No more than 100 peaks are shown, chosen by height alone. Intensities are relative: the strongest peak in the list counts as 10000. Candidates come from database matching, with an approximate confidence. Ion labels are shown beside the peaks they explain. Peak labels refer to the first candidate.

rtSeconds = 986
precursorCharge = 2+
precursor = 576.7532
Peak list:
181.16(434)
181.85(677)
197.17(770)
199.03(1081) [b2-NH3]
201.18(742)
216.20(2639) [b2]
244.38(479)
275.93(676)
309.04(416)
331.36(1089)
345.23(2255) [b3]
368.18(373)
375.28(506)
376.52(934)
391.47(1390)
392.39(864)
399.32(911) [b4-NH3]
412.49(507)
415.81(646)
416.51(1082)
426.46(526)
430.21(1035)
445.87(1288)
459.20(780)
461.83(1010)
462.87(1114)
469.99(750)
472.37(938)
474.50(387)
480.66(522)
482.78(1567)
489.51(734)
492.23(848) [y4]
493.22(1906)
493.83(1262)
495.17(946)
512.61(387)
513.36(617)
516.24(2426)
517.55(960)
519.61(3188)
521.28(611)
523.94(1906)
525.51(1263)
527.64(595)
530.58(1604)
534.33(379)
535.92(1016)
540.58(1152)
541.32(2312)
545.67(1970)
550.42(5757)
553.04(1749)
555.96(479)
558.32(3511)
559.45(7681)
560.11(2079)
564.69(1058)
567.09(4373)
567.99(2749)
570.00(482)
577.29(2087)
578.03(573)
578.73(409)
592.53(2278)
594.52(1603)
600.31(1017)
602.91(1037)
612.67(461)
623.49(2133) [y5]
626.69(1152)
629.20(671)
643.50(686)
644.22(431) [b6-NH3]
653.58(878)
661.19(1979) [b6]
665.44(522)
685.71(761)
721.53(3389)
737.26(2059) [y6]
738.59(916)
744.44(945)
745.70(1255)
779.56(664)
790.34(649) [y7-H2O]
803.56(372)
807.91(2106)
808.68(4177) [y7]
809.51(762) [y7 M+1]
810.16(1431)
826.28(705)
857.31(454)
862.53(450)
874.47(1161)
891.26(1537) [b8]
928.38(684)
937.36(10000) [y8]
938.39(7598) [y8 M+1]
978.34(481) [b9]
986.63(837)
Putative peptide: SQEANMTESR
Confidence: very high
Modifications: none
Monoisotopic mass: 1151.4877 Da
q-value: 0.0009
From protein: Exophilin-5 (EXPH5, Q8NEV8)
Measured neutral mass: 1151.492 Da
Residues the ladder does not order: S1-Q2, T7-E8

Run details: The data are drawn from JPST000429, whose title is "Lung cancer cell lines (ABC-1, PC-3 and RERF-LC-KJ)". The sample was taken from Homo sapiens. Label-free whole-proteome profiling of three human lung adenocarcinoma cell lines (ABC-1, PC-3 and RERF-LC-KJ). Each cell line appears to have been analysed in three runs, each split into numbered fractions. Sample details: strain: ABC-1; material: cells; health: lung adenocarcinoma. The protease here was trypsin. Acquired on LTQ Orbitrap with CID. MS2 resolution: low (0.5 m/z tolerance).